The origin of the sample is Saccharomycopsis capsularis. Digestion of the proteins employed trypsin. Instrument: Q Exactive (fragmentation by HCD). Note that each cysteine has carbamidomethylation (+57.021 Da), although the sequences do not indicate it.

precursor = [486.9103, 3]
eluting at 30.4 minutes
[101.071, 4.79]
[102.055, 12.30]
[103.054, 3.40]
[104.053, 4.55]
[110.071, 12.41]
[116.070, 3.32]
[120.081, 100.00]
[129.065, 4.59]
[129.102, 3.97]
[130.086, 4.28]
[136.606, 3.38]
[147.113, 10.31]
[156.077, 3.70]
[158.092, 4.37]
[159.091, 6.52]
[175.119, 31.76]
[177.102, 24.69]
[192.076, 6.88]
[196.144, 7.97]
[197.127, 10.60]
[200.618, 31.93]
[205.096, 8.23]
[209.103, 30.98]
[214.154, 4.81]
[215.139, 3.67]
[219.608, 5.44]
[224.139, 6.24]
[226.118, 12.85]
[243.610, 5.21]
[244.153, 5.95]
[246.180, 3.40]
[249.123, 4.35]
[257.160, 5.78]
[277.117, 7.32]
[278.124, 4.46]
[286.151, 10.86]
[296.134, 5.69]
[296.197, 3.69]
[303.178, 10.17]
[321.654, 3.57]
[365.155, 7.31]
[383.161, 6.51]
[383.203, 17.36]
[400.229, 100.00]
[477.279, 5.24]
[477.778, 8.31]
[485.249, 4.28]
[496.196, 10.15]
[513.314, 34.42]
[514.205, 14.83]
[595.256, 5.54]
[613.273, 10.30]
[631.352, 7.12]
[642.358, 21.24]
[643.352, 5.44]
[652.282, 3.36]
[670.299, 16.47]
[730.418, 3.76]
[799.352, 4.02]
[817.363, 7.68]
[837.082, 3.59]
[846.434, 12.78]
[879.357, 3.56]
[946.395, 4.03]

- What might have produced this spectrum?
  AHSSMVGFELPQR
How sure: firm, 99%

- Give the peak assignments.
  immonium F = 120.081, y3 = 400.229, y4 = 513.314, y3^2 = 200.618, y1 = 175.119, b2 = 209.103, internal GF-CO = 177.102, y5 = 642.358, y3-NH3 = 383.203, b7 = 670.299, b5 = 514.205, internal PQ = 226.118, y7 = 846.434, immonium H = 110.071, immonium E = 102.055, y2-NH3 = 286.151, b6 = 613.273, y2 = 303.178, b5-H2O = 496.196, internal GF = 205.096, b8 = 817.363, internal FE = 277.117, b4-H2O = 365.155, b4 = 383.161, y4^2 = 257.160, b3 = 296.134, b6-H2O = 595.256, immonium Q = 101.071, immonium M = 104.053, b3-H2O = 278.124, y1-NH3 = 158.092, internal FE-CO = 249.123, b9 = 946.395, b8-H2O = 799.352, b7-H2O = 652.282